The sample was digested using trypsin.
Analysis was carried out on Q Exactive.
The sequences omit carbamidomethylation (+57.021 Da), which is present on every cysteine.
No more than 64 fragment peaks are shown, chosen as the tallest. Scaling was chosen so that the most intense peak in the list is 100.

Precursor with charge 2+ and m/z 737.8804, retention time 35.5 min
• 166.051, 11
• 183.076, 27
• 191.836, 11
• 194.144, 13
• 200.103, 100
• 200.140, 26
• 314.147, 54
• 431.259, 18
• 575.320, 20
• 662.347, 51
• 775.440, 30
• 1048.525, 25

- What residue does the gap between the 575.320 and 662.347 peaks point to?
  Spacing 87.027 -> serine (S), residue mass 87.032.

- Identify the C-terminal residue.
  Lysine (K).

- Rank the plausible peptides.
  - AQNLEGSISGSGNIK (prob. 99%)

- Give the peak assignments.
  183.076	b2-17
200.103	b2
314.147	b3
431.259	y4
575.320	y6
662.347	y7
775.440	y8
1048.525	y11